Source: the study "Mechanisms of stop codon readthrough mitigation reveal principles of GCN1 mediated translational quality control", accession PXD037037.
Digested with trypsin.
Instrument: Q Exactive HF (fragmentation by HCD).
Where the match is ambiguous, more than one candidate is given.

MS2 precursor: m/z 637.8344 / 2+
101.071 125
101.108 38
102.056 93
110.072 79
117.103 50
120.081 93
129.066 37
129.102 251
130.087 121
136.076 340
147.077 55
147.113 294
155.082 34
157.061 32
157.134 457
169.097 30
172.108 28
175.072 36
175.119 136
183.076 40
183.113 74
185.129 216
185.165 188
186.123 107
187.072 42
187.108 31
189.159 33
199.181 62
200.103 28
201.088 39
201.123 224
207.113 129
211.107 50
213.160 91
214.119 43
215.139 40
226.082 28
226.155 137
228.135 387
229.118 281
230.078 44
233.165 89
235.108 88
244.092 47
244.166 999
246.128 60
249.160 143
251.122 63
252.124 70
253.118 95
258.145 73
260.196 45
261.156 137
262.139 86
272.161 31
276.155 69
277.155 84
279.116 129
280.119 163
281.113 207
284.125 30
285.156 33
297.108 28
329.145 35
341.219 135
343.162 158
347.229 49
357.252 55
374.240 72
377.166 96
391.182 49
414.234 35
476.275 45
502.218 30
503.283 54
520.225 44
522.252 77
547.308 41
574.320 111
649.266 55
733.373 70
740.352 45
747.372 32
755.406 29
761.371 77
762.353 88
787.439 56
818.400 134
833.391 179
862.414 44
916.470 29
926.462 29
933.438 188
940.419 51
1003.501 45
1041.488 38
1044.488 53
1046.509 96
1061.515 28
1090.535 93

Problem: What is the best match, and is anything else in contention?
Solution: ALSSENVAEINK
Conf.: 99%
Other candidates: none close

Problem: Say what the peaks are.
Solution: 244.166 (a3+) | 157.134 (a2+) | 147.113 (y1+) | 129.102 (y1-H2O+) | 185.129 (b2+) | 343.162 (int(ENV)) | 261.156 (y2+) | 130.087 (y1-NH3+) | 574.320 (y5+) | 1090.535 (y10+) | 102.056 (imm(E)) | 374.240 (y3+) | 787.439 (y7+) | 503.283 (y4+) | 1003.501 (y9+) | 101.108 (imm(K)) | 285.156 (int(NVA)) | 272.161 (b3+) | 916.470 (y8+)

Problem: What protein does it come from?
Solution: WSN domain-containing protein (CELE_W03F11.4, O01777, Caenorhabditis elegans), residues 657 to 668.

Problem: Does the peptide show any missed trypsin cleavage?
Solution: Zero.

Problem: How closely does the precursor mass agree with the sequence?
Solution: The m/z calculates to 637.8330, so the error is +2.2 ppm.

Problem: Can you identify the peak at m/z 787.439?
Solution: m/z 787.439 = y7+; the last 7 residues (NVAEINK), charge 1+.